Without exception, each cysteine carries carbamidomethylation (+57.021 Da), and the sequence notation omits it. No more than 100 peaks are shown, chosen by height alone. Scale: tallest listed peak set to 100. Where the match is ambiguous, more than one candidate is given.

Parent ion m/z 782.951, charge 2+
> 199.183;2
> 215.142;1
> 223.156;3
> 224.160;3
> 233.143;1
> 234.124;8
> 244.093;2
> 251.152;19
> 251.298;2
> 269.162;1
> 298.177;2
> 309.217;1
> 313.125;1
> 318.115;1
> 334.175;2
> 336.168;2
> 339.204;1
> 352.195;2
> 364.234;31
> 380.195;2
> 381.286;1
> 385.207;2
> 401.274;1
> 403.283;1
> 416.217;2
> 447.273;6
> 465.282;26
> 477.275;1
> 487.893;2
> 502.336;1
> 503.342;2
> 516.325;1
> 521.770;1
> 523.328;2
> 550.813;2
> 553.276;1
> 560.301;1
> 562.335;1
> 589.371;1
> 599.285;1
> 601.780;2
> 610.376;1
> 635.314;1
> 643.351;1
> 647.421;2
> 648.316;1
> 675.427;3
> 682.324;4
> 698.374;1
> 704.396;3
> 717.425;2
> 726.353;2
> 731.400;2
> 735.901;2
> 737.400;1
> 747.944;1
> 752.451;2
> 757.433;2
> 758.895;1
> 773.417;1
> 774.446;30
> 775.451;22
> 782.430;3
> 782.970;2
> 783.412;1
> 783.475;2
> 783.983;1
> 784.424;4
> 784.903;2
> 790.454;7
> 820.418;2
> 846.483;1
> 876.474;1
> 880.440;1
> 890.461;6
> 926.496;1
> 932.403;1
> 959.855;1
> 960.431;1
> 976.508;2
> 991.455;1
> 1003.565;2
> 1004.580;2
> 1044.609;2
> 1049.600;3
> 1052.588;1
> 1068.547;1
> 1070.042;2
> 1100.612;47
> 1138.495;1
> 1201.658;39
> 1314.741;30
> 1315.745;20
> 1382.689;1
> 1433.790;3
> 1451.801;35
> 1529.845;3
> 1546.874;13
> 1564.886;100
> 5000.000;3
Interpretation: LHITPIDWSTILR - 99%
Modified residues: none
Chemical formula: C73H117N19O19
Monoisotopic mass: 1563.8773 Da
Cleavages seen: 9 of 12
Order taken from the database: T10-R13
Annotation:
y4	502.336
y5	589.371
y7	890.461
y8	1003.565
y9	1100.612
y9^2	550.813
y10	1201.658
y11	1314.741
y12	1451.801
b2	251.152
b3	364.234
b4	465.282
b5	562.335
b6	675.427
b7	790.454
b8	976.508
y6-18	757.433
y12-18	1433.790
b2-18	233.143
b4-18	447.273
a2	223.156
a6	647.421
p-17^2	774.446
p	1564.886
internal PIDWS	599.285
y11 13C	1315.745

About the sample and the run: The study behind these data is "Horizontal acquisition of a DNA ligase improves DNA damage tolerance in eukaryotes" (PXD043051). Origin (species): Adineta vaga. The sample: material: whole animal soluble protein extract. Peptides were produced with trypsin as the protease. Instrument of acquisition: timsTOF Pro.